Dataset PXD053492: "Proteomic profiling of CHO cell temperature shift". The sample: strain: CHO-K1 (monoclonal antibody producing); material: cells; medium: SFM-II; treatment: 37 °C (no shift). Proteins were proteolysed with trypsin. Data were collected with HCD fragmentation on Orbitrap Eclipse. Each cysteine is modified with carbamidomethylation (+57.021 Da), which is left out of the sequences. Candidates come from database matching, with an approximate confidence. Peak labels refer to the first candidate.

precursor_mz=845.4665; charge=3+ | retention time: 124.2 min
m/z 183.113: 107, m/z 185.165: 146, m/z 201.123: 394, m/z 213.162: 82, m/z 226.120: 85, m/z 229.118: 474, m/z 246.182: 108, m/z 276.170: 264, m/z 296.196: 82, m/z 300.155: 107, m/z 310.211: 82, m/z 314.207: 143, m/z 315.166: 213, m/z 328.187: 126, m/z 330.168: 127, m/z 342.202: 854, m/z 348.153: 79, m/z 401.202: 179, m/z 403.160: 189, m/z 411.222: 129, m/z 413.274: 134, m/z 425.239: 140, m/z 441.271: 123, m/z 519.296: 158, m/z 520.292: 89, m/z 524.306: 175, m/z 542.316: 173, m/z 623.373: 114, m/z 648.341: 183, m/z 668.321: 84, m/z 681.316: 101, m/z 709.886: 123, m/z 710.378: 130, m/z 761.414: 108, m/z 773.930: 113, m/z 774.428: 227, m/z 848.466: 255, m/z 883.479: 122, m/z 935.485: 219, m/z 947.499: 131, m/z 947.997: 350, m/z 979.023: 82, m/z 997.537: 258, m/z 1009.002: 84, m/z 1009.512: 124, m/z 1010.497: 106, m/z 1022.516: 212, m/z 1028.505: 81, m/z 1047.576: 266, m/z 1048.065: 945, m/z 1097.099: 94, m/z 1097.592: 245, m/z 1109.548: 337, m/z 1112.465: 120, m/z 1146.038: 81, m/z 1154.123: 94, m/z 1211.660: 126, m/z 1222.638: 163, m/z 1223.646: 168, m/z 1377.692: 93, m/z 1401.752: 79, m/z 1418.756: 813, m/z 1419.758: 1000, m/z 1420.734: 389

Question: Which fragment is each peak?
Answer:
  246.182 y2 +VK
  519.296 y4 +CL
  648.341 y5 +E
  761.414 y6 +L
  848.466 y7 +S
  935.485 y8 +S
  1022.516 y9 +S
  1109.548 y10 +S
  1222.638 y11 +L
  1418.756 y13 +PV
  709.886 y13^2+
  773.930 y14^2+ +K
  947.499 y17^2+ +EAF
  1047.576 y19^2+ +TV
  1097.099 y20^2+ +V
  229.118 b2 +LD
  342.202 b3 +L
  441.271 b4 +V
  542.316 b5 +T
  1401.752 y13-NH3
  524.306 b5-H2O
  623.373 b6-H2O
  201.123 a2
  314.207 a3
  413.274 a4
  185.165 internal LV-CO
  213.162 internal LV
  276.170 internal FK
  300.155 internal VEA
  310.211 internal PVL
  328.187 internal DLV
  330.168 internal TVE
  348.153 internal EAF
  401.202 internal TVEA
  1223.646 y11 isotope
  1419.758 y13 isotope

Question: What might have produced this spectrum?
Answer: {"LDLVTVEAFKPVLSSSSLECLVK": "90%"}

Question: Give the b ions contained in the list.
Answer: b2, b3, b4 and b5.

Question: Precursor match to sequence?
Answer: The theoretical value, m/z 845.4644, yields a relative error of +2.5 ppm.

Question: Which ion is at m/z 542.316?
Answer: The peak at m/z 542.316 belongs to b5, i.e. the first 5 residues (LDLVT), charge 1+.